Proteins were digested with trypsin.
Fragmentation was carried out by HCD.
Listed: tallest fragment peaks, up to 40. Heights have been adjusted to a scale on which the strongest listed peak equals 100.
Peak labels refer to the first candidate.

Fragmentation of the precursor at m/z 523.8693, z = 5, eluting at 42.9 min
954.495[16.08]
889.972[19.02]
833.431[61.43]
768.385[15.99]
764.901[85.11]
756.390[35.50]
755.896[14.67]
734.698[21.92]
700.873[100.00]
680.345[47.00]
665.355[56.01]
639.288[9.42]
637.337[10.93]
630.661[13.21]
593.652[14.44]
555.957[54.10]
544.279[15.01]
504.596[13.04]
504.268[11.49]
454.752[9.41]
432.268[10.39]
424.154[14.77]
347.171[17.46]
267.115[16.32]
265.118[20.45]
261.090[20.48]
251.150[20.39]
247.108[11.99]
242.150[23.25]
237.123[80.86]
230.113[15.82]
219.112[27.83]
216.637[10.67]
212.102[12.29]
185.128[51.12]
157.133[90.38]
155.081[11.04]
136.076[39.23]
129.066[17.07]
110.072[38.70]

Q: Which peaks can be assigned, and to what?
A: {"y3 +RTR": 432.268, "y3^2": 216.637, "y7^2": 454.752, "y12^2": 665.355, "y13^2 +A": 700.873, "y14^2 +Q": 764.901, "y15^2 +H": 833.431, "y15^3": 555.957, "y16^2 +I": 889.972, "y16^3": 593.652, "y17^2 +E": 954.495, "y18^3 +M": 680.345, "y19^3 +Y": 734.698, "y20^3 +T": 768.385, "b2 +LA": 185.128, "b3 +G": 242.150, "y4-17": 544.279, "y14-18^2": 755.896, "y14-17^2": 756.390, "a2": 157.133, "internal-AG": 129.066, "internal-GAT-18": 212.102, "internal-GAT": 230.113, "internal-TY-28": 237.123, "internal-TY-18": 247.108, "internal-IH": 251.150, "internal-ME": 261.090, "internal-TY": 265.118, "internal-YME": 424.154, "H immonium": 110.072, "Y immonium": 136.076}

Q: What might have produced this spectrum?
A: LAGATYMEIHQAGGGIHFTVERTR, probability 0.99

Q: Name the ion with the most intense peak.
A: m/z 700.873, ion y13^2, the last 13 residues (AGGGIHFTVERTR), charge 2+.